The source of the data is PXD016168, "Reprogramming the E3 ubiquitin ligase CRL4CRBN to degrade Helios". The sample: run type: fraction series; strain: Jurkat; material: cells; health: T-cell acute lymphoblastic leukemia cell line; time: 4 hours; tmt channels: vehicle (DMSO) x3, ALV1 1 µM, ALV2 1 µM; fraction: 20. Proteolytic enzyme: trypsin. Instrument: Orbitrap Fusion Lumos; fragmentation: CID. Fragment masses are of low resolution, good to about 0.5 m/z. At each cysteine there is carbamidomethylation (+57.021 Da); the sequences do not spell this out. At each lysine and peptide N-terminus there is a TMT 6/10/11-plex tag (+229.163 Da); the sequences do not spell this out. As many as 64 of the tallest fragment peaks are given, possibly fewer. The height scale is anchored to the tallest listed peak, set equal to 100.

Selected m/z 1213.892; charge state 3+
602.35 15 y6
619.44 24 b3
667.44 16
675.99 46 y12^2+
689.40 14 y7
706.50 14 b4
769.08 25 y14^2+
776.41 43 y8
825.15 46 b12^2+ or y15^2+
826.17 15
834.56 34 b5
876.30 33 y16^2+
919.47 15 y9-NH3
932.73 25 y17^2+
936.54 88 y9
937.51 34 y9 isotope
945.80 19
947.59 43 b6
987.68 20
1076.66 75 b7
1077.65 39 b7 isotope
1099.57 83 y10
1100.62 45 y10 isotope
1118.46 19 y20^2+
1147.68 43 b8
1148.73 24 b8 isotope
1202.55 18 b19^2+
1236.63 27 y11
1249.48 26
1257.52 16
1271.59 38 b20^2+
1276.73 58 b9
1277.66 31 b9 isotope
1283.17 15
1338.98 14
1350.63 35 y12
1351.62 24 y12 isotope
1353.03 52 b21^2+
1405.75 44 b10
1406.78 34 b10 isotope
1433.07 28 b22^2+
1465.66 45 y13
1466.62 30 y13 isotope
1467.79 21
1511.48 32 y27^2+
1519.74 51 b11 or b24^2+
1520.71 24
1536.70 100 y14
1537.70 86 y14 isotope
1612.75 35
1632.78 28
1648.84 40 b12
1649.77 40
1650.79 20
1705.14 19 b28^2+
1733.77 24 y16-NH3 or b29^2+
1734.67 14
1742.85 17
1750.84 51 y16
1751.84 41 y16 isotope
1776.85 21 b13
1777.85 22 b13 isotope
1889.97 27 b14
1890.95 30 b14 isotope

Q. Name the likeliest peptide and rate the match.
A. FNQSQLEAEENEQITIADNHYCSSGQGQGR
Match probability: 0.99
Next best: n/a

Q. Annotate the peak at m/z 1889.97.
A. Peak m/z 1889.97 -> b14: the first 14 residues (FNQSQLEAEENEQI), charge 1+.

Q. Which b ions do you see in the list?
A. b3, b4, b5, b6, b7, b8, b9, b10, b12, b13, b14, b19, b20, b21, b22 and b28.

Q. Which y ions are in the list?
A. y6, y7, y8, y9, y10, y11, y12, y13, y14, y16, y17, y20 and y27.